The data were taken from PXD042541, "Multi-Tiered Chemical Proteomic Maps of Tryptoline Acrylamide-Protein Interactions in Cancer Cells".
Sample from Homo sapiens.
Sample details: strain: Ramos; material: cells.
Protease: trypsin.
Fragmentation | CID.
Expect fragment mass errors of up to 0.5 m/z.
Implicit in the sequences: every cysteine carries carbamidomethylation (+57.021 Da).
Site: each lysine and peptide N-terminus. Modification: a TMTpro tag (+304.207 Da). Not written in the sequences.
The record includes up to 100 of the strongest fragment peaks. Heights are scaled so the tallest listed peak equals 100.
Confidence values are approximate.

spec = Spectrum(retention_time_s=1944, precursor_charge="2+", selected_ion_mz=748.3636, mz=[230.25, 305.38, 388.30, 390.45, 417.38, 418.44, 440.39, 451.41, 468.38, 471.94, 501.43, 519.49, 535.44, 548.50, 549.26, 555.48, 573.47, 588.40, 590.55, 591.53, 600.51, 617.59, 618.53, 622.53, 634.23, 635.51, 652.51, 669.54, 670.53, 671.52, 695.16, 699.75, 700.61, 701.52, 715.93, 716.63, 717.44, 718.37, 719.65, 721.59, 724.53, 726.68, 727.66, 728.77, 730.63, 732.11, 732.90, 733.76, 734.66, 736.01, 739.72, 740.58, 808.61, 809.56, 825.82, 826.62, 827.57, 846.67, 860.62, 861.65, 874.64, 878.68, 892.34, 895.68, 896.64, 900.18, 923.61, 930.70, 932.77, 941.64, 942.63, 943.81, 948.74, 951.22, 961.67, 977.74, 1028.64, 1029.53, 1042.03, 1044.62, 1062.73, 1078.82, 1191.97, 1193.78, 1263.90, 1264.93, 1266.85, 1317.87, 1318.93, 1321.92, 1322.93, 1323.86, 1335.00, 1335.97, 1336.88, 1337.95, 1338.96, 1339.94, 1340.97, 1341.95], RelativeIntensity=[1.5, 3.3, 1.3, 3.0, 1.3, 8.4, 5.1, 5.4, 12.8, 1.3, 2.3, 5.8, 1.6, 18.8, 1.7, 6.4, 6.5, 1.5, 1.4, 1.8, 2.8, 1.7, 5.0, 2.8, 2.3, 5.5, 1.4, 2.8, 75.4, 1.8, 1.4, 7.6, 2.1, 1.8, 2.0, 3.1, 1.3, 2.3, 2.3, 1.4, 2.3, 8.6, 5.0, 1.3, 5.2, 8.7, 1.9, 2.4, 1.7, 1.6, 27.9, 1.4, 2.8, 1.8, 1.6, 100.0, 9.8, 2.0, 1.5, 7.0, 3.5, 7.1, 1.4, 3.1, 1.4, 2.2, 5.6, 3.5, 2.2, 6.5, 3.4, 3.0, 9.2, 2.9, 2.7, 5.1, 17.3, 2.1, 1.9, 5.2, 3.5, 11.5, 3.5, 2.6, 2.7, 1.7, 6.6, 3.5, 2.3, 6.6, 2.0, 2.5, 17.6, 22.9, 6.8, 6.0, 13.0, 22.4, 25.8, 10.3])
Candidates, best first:
#1 YSN[Deamidated]GFSTMQR, very high
Modified residues: deamidation on N3; Matched intensity: 45%; Bonds covered: 8 of 9; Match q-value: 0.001; Organism: Homo sapiens; Stretches of unproven order: G4-F5
Annotation:
m/z 622.53: y5
m/z 826.62: y7 +GF
m/z 941.64: y8 +N[Deamidated]
m/z 1028.64: y9 +S
m/z 468.38: b1 +Y
m/z 555.48: b2 +S
m/z 670.53: b3 +N[Deamidated]
m/z 874.64: b5 +GF
m/z 961.67: b6 +S
m/z 1062.73: b7 +T
m/z 1193.78: b8 +M
m/z 1321.92: b9 +Q
m/z 808.61: y7-H2O
m/z 923.61: y8-H2O
m/z 1044.62: b7-H2O
m/z 440.39: a1
m/z 739.72: precursor-H2O^2+
m/z 671.52: b3 M+1
m/z 827.57: y7 M+1
m/z 942.63: y8 M+1
m/z 1029.53: y9 M+1
m/z 1322.93: b9 M+1